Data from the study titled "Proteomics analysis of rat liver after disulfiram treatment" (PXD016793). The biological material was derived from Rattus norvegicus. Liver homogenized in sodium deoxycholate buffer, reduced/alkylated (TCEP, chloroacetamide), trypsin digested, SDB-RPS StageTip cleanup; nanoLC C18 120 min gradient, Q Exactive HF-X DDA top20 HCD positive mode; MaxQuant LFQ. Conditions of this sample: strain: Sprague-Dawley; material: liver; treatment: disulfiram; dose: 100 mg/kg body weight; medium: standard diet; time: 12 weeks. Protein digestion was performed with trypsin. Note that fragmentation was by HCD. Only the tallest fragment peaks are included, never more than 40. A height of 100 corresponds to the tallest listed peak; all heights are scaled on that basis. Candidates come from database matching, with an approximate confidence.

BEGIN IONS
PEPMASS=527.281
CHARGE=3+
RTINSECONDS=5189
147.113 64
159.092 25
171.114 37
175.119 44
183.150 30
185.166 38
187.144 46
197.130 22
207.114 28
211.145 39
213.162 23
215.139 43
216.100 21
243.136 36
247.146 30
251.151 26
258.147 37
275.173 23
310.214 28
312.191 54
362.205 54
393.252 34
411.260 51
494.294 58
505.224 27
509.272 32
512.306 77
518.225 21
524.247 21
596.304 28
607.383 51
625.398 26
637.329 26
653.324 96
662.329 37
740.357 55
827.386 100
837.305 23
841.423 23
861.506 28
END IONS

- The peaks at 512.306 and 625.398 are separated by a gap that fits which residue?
  The gap is 113.092, which matches leucine or isoleucine (L/I), residue mass 113.084.

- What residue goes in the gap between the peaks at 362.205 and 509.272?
  It works out to 147.067, which fits phenylalanine (F) (residue mass 147.068).

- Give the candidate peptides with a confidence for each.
  TPLVTIQSSGSFSQK
Confidence: almost certain, 99%

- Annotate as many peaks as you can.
  147.113 is y1; 171.114 is a2; 183.150 is PL-CO internal; 185.166 is LV-CO internal; 187.144 is TI-CO internal; 197.130 is TI-H2O internal; 211.145 is PL internal; 213.162 is LV internal; 215.139 is TI internal; 216.100 is QS internal; 258.147 is y2-NH3; 275.173 is y2; 310.214 is PLV internal; 312.191 is b3; 362.205 is y3; 393.252 is b4-H2O; 411.260 is b4; 494.294 is b5-H2O; 509.272 is y4; 512.306 is b5; 596.304 is y5; 607.383 is b6-H2O; 625.398 is b6; 653.324 is y6; 740.357 is y7; 827.386 is y8

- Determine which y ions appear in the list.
  y1, y2, y3, y4, y5, y6, y7 and y8.

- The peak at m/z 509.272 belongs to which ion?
  The signal at m/z 509.272 corresponds to y4, namely the last 4 residues (FSQK), charge 1+.

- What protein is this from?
  Murinoglobulin-1 (Mug1, Q03626), residues 1288 to 1302.